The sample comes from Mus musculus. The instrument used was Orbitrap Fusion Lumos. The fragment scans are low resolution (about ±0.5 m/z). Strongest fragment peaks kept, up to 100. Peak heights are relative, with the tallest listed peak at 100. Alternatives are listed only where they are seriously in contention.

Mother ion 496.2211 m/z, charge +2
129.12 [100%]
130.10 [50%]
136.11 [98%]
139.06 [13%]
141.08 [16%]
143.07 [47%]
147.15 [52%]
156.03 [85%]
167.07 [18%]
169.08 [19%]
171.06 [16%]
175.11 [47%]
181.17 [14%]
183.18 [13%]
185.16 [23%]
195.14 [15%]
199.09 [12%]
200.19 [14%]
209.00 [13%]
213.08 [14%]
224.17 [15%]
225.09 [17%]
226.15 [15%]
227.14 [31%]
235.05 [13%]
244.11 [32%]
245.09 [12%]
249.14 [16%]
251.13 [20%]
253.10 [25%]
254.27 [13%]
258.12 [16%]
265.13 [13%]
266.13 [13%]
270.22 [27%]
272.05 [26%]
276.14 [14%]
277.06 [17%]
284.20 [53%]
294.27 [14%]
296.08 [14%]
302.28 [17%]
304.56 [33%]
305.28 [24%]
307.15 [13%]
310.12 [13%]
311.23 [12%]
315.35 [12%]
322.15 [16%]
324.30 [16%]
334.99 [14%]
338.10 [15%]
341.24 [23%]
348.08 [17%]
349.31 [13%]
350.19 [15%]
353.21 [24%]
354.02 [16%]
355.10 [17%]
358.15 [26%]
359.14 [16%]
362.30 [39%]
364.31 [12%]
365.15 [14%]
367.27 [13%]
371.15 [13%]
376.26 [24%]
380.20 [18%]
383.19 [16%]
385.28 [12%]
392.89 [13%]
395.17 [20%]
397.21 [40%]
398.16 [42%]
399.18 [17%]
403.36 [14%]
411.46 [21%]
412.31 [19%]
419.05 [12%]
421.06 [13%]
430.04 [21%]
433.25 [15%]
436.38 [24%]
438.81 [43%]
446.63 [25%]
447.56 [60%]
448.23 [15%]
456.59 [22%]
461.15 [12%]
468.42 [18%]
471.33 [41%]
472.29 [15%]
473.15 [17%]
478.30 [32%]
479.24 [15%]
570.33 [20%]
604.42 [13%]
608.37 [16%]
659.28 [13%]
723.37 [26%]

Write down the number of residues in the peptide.
Peptide length = 8 residues.

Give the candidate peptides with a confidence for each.
AVDHINS(+79.97)R (prob. 0.99)

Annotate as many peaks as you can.
a2 at 143.07; b2 at 171.06; y1 at 175.11; y2-H3PO4 at 244.11; a3 at 258.12; y3-H3PO4 at 358.15; y6-H3PO4++ at 362.30; precursor-H3PO4++ at 447.56; y4-H3PO4 at 471.33; y4-H3PO4 13C at 472.29; y5-H3PO4 at 608.37; y6-H3PO4 at 723.37

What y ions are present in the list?
y1.

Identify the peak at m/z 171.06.
Assignment for m/z 171.06: b2, i.e. the first 2 residues (AV), charge 1+.

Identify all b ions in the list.
b2.